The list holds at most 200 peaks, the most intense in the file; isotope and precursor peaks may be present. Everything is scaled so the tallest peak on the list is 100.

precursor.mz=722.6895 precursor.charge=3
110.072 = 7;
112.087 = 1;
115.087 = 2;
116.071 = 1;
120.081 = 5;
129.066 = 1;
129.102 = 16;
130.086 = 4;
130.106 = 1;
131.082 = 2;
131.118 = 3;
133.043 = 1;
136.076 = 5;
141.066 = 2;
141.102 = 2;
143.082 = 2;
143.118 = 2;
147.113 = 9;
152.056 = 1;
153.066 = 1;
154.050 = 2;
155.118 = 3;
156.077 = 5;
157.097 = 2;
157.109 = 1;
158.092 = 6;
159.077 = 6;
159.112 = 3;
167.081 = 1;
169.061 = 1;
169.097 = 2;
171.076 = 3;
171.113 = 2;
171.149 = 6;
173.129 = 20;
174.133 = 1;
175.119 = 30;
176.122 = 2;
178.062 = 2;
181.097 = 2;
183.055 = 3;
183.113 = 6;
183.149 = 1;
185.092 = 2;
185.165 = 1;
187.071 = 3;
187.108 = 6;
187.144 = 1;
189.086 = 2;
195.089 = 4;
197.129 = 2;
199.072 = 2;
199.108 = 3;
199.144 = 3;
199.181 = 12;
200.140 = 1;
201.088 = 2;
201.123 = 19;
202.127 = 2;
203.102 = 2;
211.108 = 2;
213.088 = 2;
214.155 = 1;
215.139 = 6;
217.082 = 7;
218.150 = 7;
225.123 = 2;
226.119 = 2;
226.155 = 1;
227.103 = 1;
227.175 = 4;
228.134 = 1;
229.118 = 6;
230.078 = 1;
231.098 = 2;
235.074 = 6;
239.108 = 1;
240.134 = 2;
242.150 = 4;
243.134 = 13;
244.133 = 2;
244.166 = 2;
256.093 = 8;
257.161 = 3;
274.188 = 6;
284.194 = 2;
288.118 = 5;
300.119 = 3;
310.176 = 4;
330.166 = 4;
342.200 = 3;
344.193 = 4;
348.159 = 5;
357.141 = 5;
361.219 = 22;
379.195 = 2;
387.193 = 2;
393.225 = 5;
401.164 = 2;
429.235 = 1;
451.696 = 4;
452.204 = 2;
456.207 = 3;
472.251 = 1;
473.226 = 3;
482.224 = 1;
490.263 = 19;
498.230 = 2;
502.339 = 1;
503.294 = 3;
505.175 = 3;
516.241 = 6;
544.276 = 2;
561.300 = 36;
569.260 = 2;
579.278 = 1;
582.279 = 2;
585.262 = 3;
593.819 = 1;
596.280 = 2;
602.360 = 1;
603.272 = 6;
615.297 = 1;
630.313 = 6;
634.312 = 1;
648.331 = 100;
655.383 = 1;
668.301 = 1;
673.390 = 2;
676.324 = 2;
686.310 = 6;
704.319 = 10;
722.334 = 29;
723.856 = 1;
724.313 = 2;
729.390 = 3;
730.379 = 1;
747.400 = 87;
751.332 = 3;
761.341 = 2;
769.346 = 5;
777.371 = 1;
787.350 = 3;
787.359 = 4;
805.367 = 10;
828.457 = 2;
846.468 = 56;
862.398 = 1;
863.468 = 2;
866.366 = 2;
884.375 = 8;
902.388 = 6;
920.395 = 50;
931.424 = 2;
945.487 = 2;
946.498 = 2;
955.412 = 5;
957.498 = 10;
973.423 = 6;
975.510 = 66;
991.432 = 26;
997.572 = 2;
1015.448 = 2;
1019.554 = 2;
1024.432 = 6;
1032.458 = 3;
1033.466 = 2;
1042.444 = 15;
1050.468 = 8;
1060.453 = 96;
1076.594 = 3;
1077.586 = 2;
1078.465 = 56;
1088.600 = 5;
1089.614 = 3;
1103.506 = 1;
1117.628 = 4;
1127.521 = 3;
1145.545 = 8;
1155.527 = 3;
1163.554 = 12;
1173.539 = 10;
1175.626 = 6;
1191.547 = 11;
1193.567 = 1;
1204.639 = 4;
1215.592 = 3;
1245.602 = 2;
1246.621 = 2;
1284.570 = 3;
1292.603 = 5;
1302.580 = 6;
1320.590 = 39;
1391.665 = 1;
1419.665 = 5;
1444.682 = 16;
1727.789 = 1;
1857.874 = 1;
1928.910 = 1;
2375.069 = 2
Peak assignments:
648.331 → y6
1060.453 → b10-H2O
747.400 → y7
975.510 → y9
846.468 → y8
1078.465 → b10
920.395 → b8
1320.590 → b12
561.300 → y5
175.119 → y1
991.432 → b9
361.219 → y3
173.129 → int(SI-CO)
201.123 → int(SI)
490.263 → y4
243.134 → int(IE)
1163.554 → a11
1191.547 → b11
957.498 → y9-H2O
1173.539 → b11-H2O
805.367 → b7
704.319 → b6
1050.468 → a10
217.082 → int(ES)
516.241 → b4
274.188 → y2
215.139 → int(IE-CO)
902.388 → b8-H2O
1302.580 → b12-H2O
973.423 → b9-H2O
159.077 → int(AS)
158.092 → y1-NH3
229.118 → int(EV)
187.108 → int(VS)
686.310 → b6-H2O
171.149 → int(VV-CO)
183.113 → int(SI-H2O)
603.272 → b5
1175.626 → y11
288.118 → int(TDA)
1419.665 → b13
1088.600 → y10
1292.603 → a12
451.696 → b8-H2O++
344.193 → y3-NH3
787.359 → b7-H2O
330.166 → int(SIE)
729.390 → y7-H2O
171.076 → int(ST-H2O)
257.161 → y2-NH3
199.144 → int(VV)
159.112 → int(VS-CO)
342.200 → int(IEV)
187.071 → int(DA)
585.262 → b5-H2O
189.086 → int(ST)
203.102 → int(TT)
131.082 → int(AS-CO)
199.072 → int(ES-H2O)
185.092 → int(TT-H2O)
225.123 → int(IE-H2O)
202.127 → int(SI) isotope
141.066 → int(AS-H2O)
176.122 → y1 isotope
201.088 → int(AE)
231.098 → int(TE)
169.097 → int(VS-H2O)
596.280 → b11++
828.457 → y8-H2O
544.276 → y5-NH3
498.230 → b4-H2O
211.108 → int(EV-H2O)
213.088 → int(TE-H2O)
676.324 → a6
429.235 → int(SIEV)
112.087 → imm. R-NH3
472.251 → y4-H2O
730.379 → y7-NH3
1391.665 → a13
777.371 → a7
174.133 → int(SI-CO) isotope
157.109 → y1-H2O
Peptide call: ERTESTTDASIEVVSAESVR, 99%
Formula: C87H148N26O38; Bond coverage: 16 of 19; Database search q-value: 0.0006; Precursor neutral mass: 2165.047 Da; Residues the ladder does not order: E1-E4

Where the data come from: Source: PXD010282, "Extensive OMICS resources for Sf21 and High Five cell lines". Organisms in this study: Spodoptera frugiperda and Trichoplusia ni. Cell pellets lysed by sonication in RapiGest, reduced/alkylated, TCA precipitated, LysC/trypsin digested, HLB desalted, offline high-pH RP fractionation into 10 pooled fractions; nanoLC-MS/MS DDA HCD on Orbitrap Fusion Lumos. Conditions of this sample: strain: Sf21; material: cells; extract: tryptic peptides, high pH reversed-phase prefractionated; method: MaxQuant Andromeda peak list, HCD FTMS. The digesting enzyme was trypsin. Note that fragments of known charge are reported as if singly charged.